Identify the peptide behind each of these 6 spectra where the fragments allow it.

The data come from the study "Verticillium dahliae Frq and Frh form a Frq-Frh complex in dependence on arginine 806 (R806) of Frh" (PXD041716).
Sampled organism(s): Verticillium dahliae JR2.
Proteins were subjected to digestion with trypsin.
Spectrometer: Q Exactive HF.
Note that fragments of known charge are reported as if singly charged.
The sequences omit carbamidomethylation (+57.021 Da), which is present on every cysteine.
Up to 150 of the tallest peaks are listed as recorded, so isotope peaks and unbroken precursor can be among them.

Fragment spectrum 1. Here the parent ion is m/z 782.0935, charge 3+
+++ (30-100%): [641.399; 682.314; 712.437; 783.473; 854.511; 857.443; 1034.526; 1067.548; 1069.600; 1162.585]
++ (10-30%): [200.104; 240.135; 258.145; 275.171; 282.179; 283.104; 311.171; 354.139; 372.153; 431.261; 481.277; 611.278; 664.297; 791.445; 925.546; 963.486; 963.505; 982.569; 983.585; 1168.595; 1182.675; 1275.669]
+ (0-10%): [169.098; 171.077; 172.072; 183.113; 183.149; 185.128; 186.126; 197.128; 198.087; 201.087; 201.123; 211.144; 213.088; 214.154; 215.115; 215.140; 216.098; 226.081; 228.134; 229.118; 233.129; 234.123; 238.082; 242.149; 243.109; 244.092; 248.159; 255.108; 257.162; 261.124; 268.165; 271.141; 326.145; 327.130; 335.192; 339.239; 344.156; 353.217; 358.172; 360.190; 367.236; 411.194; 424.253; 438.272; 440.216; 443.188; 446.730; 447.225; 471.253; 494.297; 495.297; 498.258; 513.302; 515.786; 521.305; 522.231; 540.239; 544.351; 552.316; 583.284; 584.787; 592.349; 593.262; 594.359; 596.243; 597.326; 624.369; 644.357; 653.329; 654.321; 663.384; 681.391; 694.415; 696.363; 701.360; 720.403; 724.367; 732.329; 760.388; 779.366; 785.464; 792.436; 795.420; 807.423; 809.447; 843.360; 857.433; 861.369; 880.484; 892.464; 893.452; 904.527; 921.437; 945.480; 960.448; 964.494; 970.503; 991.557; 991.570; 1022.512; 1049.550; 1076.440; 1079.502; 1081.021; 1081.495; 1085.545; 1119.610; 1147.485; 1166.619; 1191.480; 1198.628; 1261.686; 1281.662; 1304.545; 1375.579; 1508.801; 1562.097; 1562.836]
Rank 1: EGGGAPAAAPIAAQISGAAAAPLGVQK
Reliability: 0.99
Lower-ranked matches: none in contention
Peak assignments: 275.171: y2 +QK | 431.261: y4 +GV | 544.351: y5 +L | 641.399: y6 +P | 712.437: y7 +A | 854.511: y9 +AA | 925.546: y10 +A | 982.569: y11 +G | 1069.600: y12 +S | 1182.675: y13 +I | 244.092: b3 +EGG | 372.153: b5 +GA | 540.239: b7 +PA | 611.278: b8 +A | 682.314: b9 +A | 779.366: b10 +P | 963.486: b12 +IA | 1034.526: b13 +A | 1162.585: b14 +Q | 1275.669: b15 +I | 257.162: y2-H2O | 258.145: y2-NH3 | 624.369: y6-NH3 | 226.081: b3-H2O | 283.104: b4-H2O | 354.139: b5-H2O | 522.231: b7-H2O | 593.262: b8-H2O | 945.480: b12-H2O | 216.098: a3 | 344.156: a5 | 583.284: a8 | 654.321: a9 | 169.098: int AP | 172.072: int GGG | 183.113: int IS-H2O | 183.149: int PI-CO | 185.128: int IA | 200.104: int AQ | 201.123: int IS | 211.144: int PI | 214.154: int QI-CO | 228.134: int VQ | 240.135: int APA | 242.149: int QI | 243.109: int GGGA | 268.165: int PLG | 271.141: int AAQ | 282.179: int API | 311.171: int APAA | 353.217: int AAPI | 367.236: int PLGV | 481.277: int PIAAQ | 521.305: int PAAAPI | 594.359: int PIAAQI | 964.494: b12 13C

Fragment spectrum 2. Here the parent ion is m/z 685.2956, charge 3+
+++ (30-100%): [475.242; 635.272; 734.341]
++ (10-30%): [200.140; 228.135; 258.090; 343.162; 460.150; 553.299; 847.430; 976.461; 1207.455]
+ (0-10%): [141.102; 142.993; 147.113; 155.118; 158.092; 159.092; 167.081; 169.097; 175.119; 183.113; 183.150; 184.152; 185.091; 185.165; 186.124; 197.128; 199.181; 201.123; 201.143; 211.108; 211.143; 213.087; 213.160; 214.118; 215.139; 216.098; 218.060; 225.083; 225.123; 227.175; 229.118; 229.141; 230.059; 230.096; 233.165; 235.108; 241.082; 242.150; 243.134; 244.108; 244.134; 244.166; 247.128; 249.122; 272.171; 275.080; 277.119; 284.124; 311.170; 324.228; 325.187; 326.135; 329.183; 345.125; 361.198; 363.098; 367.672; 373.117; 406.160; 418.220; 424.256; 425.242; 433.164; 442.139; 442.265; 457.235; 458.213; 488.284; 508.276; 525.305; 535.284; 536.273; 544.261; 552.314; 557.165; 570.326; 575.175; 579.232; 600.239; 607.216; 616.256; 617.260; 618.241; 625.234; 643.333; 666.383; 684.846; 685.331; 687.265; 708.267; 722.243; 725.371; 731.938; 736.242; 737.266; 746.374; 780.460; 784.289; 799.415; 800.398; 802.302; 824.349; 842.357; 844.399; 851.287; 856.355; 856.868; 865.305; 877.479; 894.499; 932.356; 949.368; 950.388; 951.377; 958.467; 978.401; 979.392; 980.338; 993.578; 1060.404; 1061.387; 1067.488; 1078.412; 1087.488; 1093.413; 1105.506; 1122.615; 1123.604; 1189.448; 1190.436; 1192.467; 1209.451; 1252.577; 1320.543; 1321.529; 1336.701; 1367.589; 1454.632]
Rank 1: NLDPCSDFEELVCGGWR
Reliability: 0.99
Lower-ranked matches: none in contention
Peak assignments: 175.119: y1 +R | 361.198: y2 +W | 418.220: y3 +G | 475.242: y4 +G | 635.272: y5 +C | 734.341: y6 +V | 367.672: y6++ | 847.430: y7 +L | 976.461: y8 +E | 1105.506: y9 +E | 1252.577: y10 +F | 1367.589: y11 +D | 1454.632: y12 +S | 856.355: y14++ +PC | 228.135: b2 +NL | 343.162: b3 +D | 600.239: b5 +PC | 687.265: b6 +S | 802.302: b7 +D | 949.368: b8 +F | 1078.412: b9 +E | 1207.455: b10 +E | 1320.543: b11 +L | 158.092: y1-NH3 | 458.213: y4-NH3 | 618.241: y5-NH3 | 958.467: y8-H2O | 1087.488: y9-H2O | 211.108: b2-NH3 | 326.135: b3-NH3 | 784.289: b7-H2O | 932.356: b8-NH3 | 1060.404: b9-H2O | 1061.387: b9-NH3 | 1189.448: b10-H2O | 1190.436: b10-NH3 | 200.140: a2 | 185.091: int DP-CO | 185.165: int LV-CO | 201.123: int LD-CO | 213.087: int DP | 213.160: int LV | 215.139: int EL-CO | 218.060: int CG | 225.123: int EL-H2O | 229.118: int LD | 230.096: int PC-CO | 243.134: int EL | 244.108: int GW | 249.122: int FE-CO | 258.090: int PC | 275.080: int CGG | 277.119: int FE | 345.125: int PCS | 363.098: int CSD | 373.117: int DPC | 406.160: int FEE | 460.150: int DPCS | 607.216: int PCSDF | 159.092: imm(W) | 201.143: a2 13C | 229.141: b2 13C | 244.134: int EL 13C

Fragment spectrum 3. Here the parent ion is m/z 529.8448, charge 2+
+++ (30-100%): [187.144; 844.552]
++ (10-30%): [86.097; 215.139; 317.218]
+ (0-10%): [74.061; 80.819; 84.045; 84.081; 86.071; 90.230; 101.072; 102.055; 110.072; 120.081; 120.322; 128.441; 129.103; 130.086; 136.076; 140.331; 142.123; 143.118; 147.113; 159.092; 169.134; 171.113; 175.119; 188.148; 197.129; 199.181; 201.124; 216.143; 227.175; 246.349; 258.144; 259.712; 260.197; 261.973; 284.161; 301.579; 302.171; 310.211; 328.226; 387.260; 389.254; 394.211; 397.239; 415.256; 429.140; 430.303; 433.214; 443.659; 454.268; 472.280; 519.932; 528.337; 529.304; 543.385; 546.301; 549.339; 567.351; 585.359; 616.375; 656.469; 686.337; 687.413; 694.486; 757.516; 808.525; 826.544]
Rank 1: TISTLLIGLK
Reliability: 0.99
Lower-ranked matches: none in contention
Peak assignments: 147.113: y1 +K | 260.197: y2 +L | 317.218: y3 +G | 430.303: y4 +I | 543.385: y5 +L | 656.469: y6 +L | 757.516: y7 +T | 844.552: y8 +S | 215.139: b2 +TI | 302.171: b3 +S | 129.103: y1-H2O | 130.086: y1-NH3 | 826.544: y8-H2O | 197.129: b2-H2O | 284.161: b3-H2O | 74.061: a1 | 187.144: a2 | 143.118: int IG-CO | 171.113: int IG | 199.181: int LL-CO | 201.124: int IS | 227.175: int LL | 310.211: int TLL-H2O | 328.226: int TLL | 415.256: int ISTL | 84.081: imm(K-NH3) | 86.097: imm(L/I) | 188.148: a2 13C | 216.143: b2 13C

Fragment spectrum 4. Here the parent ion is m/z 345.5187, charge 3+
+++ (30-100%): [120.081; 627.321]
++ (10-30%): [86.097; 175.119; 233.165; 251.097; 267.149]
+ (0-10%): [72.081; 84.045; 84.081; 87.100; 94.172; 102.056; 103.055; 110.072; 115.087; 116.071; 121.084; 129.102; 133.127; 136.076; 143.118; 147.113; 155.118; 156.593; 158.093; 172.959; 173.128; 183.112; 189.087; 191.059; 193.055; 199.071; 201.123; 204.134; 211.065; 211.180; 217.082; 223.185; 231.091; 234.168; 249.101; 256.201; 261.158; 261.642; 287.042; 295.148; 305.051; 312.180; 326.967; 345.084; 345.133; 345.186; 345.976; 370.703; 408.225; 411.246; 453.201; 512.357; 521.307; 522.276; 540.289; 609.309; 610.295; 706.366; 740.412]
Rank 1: FFLSEVHR
Reliability: 0.99
Lower-ranked matches: none in contention
Peak assignments: 175.119: y1 +R | 312.180: y2 +H | 156.593: y2++ | 411.246: y3 +V | 540.289: y4 +E | 627.321: y5 +S | 740.412: y6 +L | 370.703: y6++ | 295.148: b2 +FF | 408.225: b3 +L | 158.093: y1-NH3 | 522.276: y4-H2O | 261.642: y4-H2O++ | 609.309: y5-H2O | 610.295: y5-NH3 | 267.149: a2 | 173.128: int LS-CO | 183.112: int LS-H2O | 189.087: int SE-CO | 199.071: int SE-H2O | 201.123: int LS | 217.082: int SE | 233.165: int FL-CO | 261.158: int FL | 72.081: imm(V) | 84.045: imm(E-H2O) | 86.097: imm(L/I) | 102.056: imm(E) | 110.072: imm(H) | 120.081: imm(F) | 87.100: imm(L/I) 13C | 121.084: imm(F) 13C | 234.168: int FL-CO 13C

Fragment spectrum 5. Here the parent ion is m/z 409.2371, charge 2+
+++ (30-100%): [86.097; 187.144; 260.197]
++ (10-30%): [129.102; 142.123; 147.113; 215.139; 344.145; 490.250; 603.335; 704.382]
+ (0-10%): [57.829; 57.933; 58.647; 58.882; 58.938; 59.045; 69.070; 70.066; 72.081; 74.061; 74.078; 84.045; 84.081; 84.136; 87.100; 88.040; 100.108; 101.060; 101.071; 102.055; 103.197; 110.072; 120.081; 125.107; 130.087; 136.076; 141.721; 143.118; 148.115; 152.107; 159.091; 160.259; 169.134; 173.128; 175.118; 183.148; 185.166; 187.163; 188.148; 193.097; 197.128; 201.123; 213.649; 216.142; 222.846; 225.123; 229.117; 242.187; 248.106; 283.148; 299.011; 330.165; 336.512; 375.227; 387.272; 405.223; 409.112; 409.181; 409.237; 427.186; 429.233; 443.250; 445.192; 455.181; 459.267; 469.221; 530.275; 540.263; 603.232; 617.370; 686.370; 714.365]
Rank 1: LTIDDIK
Reliability: 0.50
Lower-ranked matches: LTIDDLK (0.50)
The I/L forms fit the peaks equally well.
Peak assignments (best match): 147.113: y1 +K | 260.197: y2 +I | 375.227: y3 +D | 490.250: y4 +D | 603.335: y5 +I | 704.382: y6 +T | 215.139: b2 +LT | 443.250: b4 +ID | 129.102: y1-H2O | 130.087: y1-NH3 | 242.187: y2-H2O | 686.370: y6-H2O | 197.128: b2-H2O | 540.263: b5-H2O | 187.144: a2 | 409.237: precursor++ | 201.123: int ID-CO | 229.117: int ID | 330.165: int TID | 344.145: int IDD | 445.192: int TIDD | 74.061: imm(T) | 84.081: imm(K-NH3) | 86.097: imm(L/I) | 88.040: imm(D) | 87.100: imm(L/I) 13C | 148.115: y1 13C | 188.148: a2 13C | 216.142: b2 13C

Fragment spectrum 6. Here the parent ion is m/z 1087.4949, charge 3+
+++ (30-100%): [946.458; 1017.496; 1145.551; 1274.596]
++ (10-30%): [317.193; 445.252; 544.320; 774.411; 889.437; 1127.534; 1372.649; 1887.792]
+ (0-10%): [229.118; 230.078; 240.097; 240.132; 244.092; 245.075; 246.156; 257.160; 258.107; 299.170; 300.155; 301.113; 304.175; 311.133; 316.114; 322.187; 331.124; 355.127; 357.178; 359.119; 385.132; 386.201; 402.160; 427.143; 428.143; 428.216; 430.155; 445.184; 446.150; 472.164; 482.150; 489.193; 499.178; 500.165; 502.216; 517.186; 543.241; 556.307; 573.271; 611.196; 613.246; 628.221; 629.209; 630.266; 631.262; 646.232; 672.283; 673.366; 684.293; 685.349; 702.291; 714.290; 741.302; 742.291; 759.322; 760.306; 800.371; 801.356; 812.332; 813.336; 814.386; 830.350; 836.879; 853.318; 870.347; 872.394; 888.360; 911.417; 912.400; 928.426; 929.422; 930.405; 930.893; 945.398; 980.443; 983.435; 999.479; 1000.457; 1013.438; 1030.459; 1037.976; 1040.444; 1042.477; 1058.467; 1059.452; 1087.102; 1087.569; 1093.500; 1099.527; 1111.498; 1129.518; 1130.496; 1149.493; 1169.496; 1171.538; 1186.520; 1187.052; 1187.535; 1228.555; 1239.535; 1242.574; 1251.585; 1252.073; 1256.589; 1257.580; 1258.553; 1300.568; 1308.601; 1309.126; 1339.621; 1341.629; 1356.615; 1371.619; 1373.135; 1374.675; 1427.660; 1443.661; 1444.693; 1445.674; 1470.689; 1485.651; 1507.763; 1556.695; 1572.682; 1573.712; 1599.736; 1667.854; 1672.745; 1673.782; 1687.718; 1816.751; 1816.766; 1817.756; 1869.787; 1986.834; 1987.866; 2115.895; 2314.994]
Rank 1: SENDAELEGIQKEEDEAVEQAGDTEVQAAR
Reliability: 0.99
Lower-ranked matches: none in contention
Peak assignments: 246.156: y2 +AR | 317.193: y3 +A | 445.252: y4 +Q | 544.320: y5 +V | 673.366: y6 +E | 774.411: y7 +T | 889.437: y8 +D | 946.458: y9 +G | 1017.496: y10 +A | 1145.551: y11 +Q | 573.271: y11++ | 1274.596: y12 +E | 1444.693: y14 +AV | 1037.976: y19++ | 1187.052: y22++ +GIQ | 1251.585: y23++ +E | 1372.649: y25++ +EL | 331.124: b3 +SEN | 446.150: b4 +D | 517.186: b5 +A | 646.232: b6 +E | 759.322: b7 +L | 888.360: b8 +E | 1058.467: b10 +GI | 1186.520: b11 +Q | 1443.661: b13 +KE | 1572.682: b14 +E | 1687.718: b15 +D | 1816.766: b16 +E | 1887.792: b17 +A | 2115.895: b19 +VE | 2314.994: b21 +QA | 428.216: y4-NH3 | 872.394: y8-NH3 | 929.422: y9-NH3 | 999.479: y10-H2O | 1000.457: y10-NH3 | 1127.534: y11-H2O | 1256.589: y12-H2O | 1356.615: y13-NH3 | 1427.660: y14-NH3 | 1556.695: y15-NH3 | 1093.500: y20-NH3++ | 1242.574: y23-H2O++ | 428.143: b4-H2O | 499.178: b5-H2O | 500.165: b5-NH3 | 628.221: b6-H2O | 629.209: b6-NH3 | 741.302: b7-H2O | 742.291: b7-NH3 | 870.347: b8-H2O | 1040.444: b10-H2O | 1169.496: b11-NH3 | 1869.787: b17-H2O | 1149.493: b21-NH3++ | 489.193: a5 | 229.118: int VE | 230.078: int ND | 240.097: int EQ-H2O | 244.092: int EN | 245.075: int ED | 257.160: int QK | 258.107: int EQ | 299.170: int GIQ | 300.155: int LEG | 301.113: int NDA | 316.114: int DAE | 357.178: int VEQ | 359.119: int END | 386.201: int QKE | 430.155: int ENDA | 502.216: int KEED